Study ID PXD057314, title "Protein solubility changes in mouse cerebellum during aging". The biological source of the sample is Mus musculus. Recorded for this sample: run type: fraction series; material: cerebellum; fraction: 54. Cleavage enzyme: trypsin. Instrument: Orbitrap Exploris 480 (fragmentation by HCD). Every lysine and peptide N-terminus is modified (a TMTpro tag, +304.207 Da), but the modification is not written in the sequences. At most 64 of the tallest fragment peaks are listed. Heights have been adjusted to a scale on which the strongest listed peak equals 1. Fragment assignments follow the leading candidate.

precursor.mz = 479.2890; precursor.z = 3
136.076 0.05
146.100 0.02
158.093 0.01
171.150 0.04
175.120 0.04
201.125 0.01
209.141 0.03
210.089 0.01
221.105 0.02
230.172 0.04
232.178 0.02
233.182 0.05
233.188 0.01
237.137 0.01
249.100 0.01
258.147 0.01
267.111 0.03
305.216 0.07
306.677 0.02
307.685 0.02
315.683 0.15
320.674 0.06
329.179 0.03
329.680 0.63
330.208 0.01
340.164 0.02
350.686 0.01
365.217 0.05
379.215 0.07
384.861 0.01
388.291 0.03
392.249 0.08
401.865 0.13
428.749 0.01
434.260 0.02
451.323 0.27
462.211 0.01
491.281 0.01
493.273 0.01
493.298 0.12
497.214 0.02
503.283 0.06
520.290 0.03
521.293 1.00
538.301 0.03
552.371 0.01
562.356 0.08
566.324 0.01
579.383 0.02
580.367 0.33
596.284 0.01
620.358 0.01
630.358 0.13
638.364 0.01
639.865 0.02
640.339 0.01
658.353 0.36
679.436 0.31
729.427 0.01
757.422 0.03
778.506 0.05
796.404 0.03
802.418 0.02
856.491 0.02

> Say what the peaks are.
y1 at 451.32, y2 at 580.37, y3 at 679.44, y4 at 778.51, b1 at 392.25, b2 at 521.29, b3 at 658.35, b3++ at 329.68, b4 at 757.42, b4++ at 379.22, b5 at 856.49, b5++ at 428.75, b6++ at 493.27, y2-H2O at 562.36, b2-H2O at 503.28, b3-H2O at 640.34, b3-H2O++ at 320.67, a2 at 493.30, a3 at 630.36, a4 at 729.43, internal HV-CO at 209.14, internal HV at 237.14, internal EH-H2O at 249.10, internal EH at 267.11, intact tag at 305.22

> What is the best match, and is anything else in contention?
SEHVVEK
Match confidence: very high
Next best: none

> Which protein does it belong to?
Surfeit locus protein 6 (Surf6, P70279), residues 305 to 311.

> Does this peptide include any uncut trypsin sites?
None were missed.

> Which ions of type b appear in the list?
b1, b2, b3, b4, b5 and b6.

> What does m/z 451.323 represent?
The identity of the m/z 451.323 peak is y1: the last residue (K), charge 1+.